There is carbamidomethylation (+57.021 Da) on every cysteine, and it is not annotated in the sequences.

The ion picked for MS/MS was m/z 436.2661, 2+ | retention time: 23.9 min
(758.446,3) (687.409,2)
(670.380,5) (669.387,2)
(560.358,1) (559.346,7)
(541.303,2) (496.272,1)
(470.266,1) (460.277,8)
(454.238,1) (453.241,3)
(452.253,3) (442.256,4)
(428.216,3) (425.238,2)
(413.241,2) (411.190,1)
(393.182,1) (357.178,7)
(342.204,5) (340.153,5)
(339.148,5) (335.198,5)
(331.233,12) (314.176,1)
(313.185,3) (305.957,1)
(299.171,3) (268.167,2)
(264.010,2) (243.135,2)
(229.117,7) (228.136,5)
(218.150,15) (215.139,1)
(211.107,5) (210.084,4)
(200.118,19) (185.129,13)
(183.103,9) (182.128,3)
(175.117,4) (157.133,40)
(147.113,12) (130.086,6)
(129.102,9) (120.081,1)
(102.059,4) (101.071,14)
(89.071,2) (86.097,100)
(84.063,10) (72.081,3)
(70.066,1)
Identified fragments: y1 +K at 147.11 | y2 +A at 218.15 | y3 +L at 331.23 | y4 +E at 460.28 | y5 +V at 559.35 | y6 +Q at 687.41 | y7 +A at 758.45 | b2 +LA at 185.13 | b3 +Q at 313.19 | b5 +VE at 541.30 | y1-H2O at 129.10 | y1-NH3 at 130.09 | y6-H2O at 669.39 | y6-NH3 at 670.38 | y6-H2O++ at 335.20 | a2 at 157.13 | int. VE-H2O at 211.11 | int. EL-CO at 215.14 | int. QV at 228.14 | int. VE at 229.12 | int. EL at 243.14 | int. AQV at 299.17 | int. VEL at 342.20 | int. QVE at 357.18 | int. VELA at 413.24 | int. AQVE at 428.22 | imm V at 72.08 | imm L/I at 86.10 | imm Q at 101.07
Proposed peptides:
- LAQVELAK, 99%
Cleavages seen: 7 of 7 | Protein's organism: Mus musculus | Stretches of unproven order: none

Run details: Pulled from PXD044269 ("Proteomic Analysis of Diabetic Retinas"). Material from Mus musculus was analysed. Conditions of this sample: strain: C57BL/6J; material: retina; extract: global proteome (no glycan enrichment). Digestion was done with trypsin. Spectra from LTQ Orbitrap Velos.